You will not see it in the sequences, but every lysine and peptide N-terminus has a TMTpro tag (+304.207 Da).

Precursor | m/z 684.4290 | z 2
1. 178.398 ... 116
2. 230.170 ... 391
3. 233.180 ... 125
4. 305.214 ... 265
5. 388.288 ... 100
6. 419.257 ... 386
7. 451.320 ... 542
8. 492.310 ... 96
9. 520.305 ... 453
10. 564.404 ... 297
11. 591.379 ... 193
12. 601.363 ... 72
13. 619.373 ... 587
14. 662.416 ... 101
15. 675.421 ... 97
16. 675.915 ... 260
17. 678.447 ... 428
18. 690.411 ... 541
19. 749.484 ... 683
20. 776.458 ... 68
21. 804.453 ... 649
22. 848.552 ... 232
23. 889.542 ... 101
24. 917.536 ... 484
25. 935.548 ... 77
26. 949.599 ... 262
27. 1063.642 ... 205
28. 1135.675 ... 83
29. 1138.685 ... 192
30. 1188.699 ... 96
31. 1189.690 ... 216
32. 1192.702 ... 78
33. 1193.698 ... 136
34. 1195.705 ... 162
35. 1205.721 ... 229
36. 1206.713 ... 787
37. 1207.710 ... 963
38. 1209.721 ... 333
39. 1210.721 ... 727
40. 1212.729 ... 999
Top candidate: NTVANLK
Confidence in the match: very strong
Mods: only the fixed ones
Molecular formula: C48[13C]14H108N12[15N]4O17
Calculated mass: 1366.8429 Da
Intensity explained: 53%
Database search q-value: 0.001
Source protein: Heat shock protein homolog SSE1 (SSE1, P32589)
Stretches of unproven order: none
Peak assignments:
y4: 749.484
b5: 804.453
b3: 619.373
y1: 451.320
b4: 690.411
b6: 917.536
b2: 520.305
y3: 678.447
b1: 419.257
y2: 564.404
whole tag: 305.214
y6: 949.599
precursor-NH3++: 675.915
y5: 848.552
a3: 591.379
a4: 662.416
a6: 889.542
precursor-H2O++: 675.421
a2: 492.310
b3-H2O: 601.363
a5: 776.458

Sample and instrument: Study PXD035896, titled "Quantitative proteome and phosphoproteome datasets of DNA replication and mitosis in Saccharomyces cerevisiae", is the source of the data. Sample: Saccharomyces cerevisiae. Recorded for this sample: strain: W303; material: cells; genotype: wild type; medium: YEPD (yeast extract, peptone, glucose); method: TMT isobaric labelling. Proteins were subjected to digestion with trypsin. Fragmentation was done with HCD.